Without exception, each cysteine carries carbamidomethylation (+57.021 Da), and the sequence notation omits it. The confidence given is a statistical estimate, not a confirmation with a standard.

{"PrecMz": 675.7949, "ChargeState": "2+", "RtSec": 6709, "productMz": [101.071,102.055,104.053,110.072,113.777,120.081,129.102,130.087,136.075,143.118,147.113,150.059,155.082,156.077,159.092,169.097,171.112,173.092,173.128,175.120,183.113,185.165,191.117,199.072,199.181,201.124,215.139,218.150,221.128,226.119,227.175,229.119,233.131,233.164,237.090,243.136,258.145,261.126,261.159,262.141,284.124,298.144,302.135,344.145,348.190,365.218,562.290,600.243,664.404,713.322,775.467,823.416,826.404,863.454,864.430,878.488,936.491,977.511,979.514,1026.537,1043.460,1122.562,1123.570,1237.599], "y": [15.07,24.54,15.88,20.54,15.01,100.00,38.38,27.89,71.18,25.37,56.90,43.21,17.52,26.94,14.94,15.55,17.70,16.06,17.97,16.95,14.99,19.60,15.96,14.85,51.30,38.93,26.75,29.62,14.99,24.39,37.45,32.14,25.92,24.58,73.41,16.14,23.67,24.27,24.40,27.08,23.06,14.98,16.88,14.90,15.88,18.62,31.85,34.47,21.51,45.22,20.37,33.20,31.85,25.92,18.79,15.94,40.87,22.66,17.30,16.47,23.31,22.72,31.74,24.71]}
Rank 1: DAFEHLLCGASM
Confidence: 0.99
Molecular formula: C57H87N15O19S2
Calculated monoisotopic mass: 1349.5744 Da
Mass error: +0.6 ppm
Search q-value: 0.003
Specificity: one end was not made by the enzyme
Order not shown by the fragments: D1-H5, C8-G9
Fragment annotation: y1 = 150.059 | y2 = 237.090 | b5 = 600.243 | b6 = 713.322 | b7 = 826.404 | b9 = 1043.460 | imm E = 102.055 | imm M = 104.053 | imm H = 110.072 | imm F = 120.081

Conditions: The proteins had been digested by trypsin. Fragmentation method: HCD.